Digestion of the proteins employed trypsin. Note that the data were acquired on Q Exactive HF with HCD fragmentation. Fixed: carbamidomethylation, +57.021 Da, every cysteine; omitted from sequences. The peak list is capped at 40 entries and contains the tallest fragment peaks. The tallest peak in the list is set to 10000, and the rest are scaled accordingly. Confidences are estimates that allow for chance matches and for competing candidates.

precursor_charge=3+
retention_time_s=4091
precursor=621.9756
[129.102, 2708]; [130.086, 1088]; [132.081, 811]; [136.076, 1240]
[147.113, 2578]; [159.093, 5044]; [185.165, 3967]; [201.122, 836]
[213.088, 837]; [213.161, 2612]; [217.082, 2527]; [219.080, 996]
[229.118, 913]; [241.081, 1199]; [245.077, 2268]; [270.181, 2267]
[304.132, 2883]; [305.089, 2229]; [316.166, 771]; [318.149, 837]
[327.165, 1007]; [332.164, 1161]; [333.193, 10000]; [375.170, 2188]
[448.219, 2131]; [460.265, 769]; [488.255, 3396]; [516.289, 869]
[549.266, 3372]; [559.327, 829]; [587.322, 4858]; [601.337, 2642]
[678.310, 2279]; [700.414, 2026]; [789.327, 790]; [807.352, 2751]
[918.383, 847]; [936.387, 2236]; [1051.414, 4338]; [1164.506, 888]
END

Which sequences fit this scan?
VLGVM[Oxidation]ALLDEEETDWK (near certain, 99%)

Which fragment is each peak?
147.11 y1 | 333.19 y2 | 448.22 y3 | 549.27 y4 | 678.31 y5 | 807.35 y6 | 936.39 y7 | 1051.41 y8 | 1164.51 y9 | 213.16 b2 | 270.18 b3 | 516.29 b5 | 587.32 b6 | 129.10 y1-H2O | 130.09 y1-NH3 | 316.17 y2-NH3 | 918.38 y7-H2O | 185.17 a2 | 559.33 a6 | 201.12 internal-LD-CO | 217.08 internal-TD | 219.08 internal-M[Oxidation]A | 229.12 internal-LD | 245.08 internal-DE | 304.13 internal-GVM[Oxidation] | 318.15 internal-VM[Oxidation]A | 332.16 internal-M[Oxidation]AL | 375.17 internal-GVM[Oxidation]A | 159.09 immonium W

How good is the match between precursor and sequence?
By calculation the m/z is 621.9730, which means an error of +4.2 ppm.

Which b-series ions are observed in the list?
b2, b3, b5 and b6.

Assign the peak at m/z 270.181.
You are looking at b3 at m/z 270.181, which corresponds to the first 3 residues (VLG), charge 1+.